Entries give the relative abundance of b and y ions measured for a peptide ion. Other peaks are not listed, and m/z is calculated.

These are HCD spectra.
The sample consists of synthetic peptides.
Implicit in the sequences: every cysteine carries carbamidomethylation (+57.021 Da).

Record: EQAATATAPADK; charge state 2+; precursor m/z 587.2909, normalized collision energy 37
147.1128 8 y1
258.1085 16 b2
262.1397 15 y2
329.1456 9 b3
333.1768 7 y3
430.2296 100 y4
501.2667 17 y5
602.3144 20 y6
673.3515 21 y7
774.3992 23 y8
845.4363 13 y9
916.4734 17 y10

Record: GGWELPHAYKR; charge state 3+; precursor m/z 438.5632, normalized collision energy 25
115.0502 10 b2
175.1190 5 y1
301.1295 9 b3
337.6903 15 y5 2+
386.2166 63 y6 2+
442.7587 33 y7 2+
466.2773 12 y3
507.2800 100 y8 2+
537.3143 20 y4
600.3196 65 y9 2+
674.3733 3 y5
771.4260 20 y6

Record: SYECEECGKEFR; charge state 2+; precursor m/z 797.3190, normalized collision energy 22
175.1190 15 y1
251.1026 18 b2
322.1874 58 y2
380.1452 14 b3
451.2299 22 y3
540.1759 7 b4
607.7501 71 y9 2+
636.3464 19 y5
669.2184 9 b5
672.2714 100 y10 2+
753.8030 12 y11 2+
796.3770 37 y6
925.4196 30 y7
1054.4623 18 y8
1143.4081 11 b9
1214.4929 24 y9
1272.4507 42 b10
1343.5355 19 y10
1419.5192 10 b11

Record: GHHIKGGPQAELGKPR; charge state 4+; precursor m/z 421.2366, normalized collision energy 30
175.1190 10 y1
195.0876 63 b2
200.6370 3 y3 2+
229.1477 8 y4 2+
272.1717 49 y2
285.6897 21 y5 2+
287.1664 9 b5 2+
304.8315 7 b9 3+
332.1466 24 b3
332.5259 17 y9 3+
344.1879 6 b7 2+
385.7296 5 y7 2+
392.7143 4 b8 2+
400.2667 9 y3
413.2386 18 y12 3+
445.2306 8 b4
456.7436 13 b9 2+
457.2881 100 y4
492.2621 32 b10 2+
496.6196 54 y14 3+
498.2853 17 y9 2+
555.3067 20 y11 2+
556.7834 33 b11 2+
570.3722 50 y5
613.3254 4 b12 2+
619.3542 17 y12 2+
675.8962 5 y13 2+
699.4148 16 y6
770.4519 17 y7

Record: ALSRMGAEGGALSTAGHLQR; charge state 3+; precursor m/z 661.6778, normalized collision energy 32
175.1190 14 y1
185.1284 9 b2
277.1639 15 y4 2+
303.1775 14 y2
305.6746 7 y5 2+
341.1932 13 y6 2+
391.7170 16 y7 2+
416.2616 13 y3
435.2330 26 y8 2+
437.2160 3 b9 2+
465.7267 21 b10 2+
491.7751 18 y9 2+
501.2453 22 b11 2+
553.3205 15 y4
555.8044 2 y11 2+
557.7873 6 b12 2+
584.3151 2 y12 2+
601.3033 7 b13 2+
610.3420 55 y5
616.3235 2 b6
681.3791 46 y6
687.3457 9 b15 2+
687.3607 9 b7
778.3859 11 y16 2+
782.4268 46 y7
784.3859 6 b17 2+
816.4033 15 b8
869.4588 100 y8
873.4247 8 b9
899.9525 5 y18 2+
930.4462 31 b10
982.5428 13 y9
1001.4833 89 b11
1053.5800 2 y10
1114.5674 14 b12
1201.5994 3 b13
1430.7057 3 b16

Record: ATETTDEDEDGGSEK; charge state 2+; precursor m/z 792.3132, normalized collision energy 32
147.1128 9 y1
173.0921 42 b2
276.1554 6 y2
302.1347 13 b3
363.1874 11 y3
403.1823 15 b4
420.2089 12 y4
477.2303 57 y5
504.2300 1 b5
591.2256 4 y11 2+
592.2573 34 y6
619.2570 3 b6
641.7495 4 y12 2+
706.2708 1 y13 2+
721.2999 37 y7
748.2996 5 b7
756.7946 1 y14 2+
836.3268 60 y8
863.3265 2 b8
965.3694 47 y9
1080.3964 100 y10
1164.4175 3 b11
1181.4441 95 y11
1282.4917 78 y12
1411.5343 24 y13

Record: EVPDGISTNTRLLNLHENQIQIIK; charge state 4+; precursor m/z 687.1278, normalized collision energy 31
147.1128 25 y1
187.1441 2 y3 2+
229.1183 26 b2
260.1969 14 y2
373.2809 6 y3
501.3395 4 y4
561.8170 11 y9 2+
618.3589 3 y10 2+
642.3331 7 b12 2+
698.8752 4 b13 2+
712.4026 34 y18 3+
769.1044 58 y20 3+
807.4467 65 y21 3+
839.7977 100 y22 3+
856.5251 10 y7
945.4894 5 b17 2+
985.5677 14 y8
1068.1002 10 y18 2+
1153.1530 5 y20 2+

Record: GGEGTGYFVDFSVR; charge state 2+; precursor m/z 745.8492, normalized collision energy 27
115.0502 13 b2
175.1190 12 y1
244.0928 23 b3
274.1874 7 y2
301.1143 14 b4
361.2194 24 y3
402.1619 16 b5
435.2294 1 y7 2+
459.1834 6 b6
508.2878 38 y4
516.7611 2 y8 2+
545.2719 1 y9 2+
595.7957 2 y10 2+
622.2467 9 b7
623.3148 64 y5
624.3064 18 y11 2+
688.8277 2 y12 2+
717.3384 2 y13 2+
722.3832 61 y6
769.3151 4 b8
868.3835 3 b9
869.4516 100 y7
983.4105 2 b10
1032.5149 35 y8
1089.5364 76 y9
1130.4789 1 b11
1190.5841 15 y10
1217.5110 1 b12
1247.6055 16 y11
1376.6481 1 y12

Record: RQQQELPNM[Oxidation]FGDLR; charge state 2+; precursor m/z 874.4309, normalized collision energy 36
175.1190 26 y1
285.1670 2 b2
288.2030 100 y2
403.2299 1 y3
413.2256 2 b3
460.2514 1 y4
541.2841 1 b4
607.3198 5 y5
670.3267 15 b5
783.4108 19 b6
787.3750 1 b13 2+
965.4509 1 y8
994.5065 6 b8
1078.5350 1 y9
1460.6587 3 b12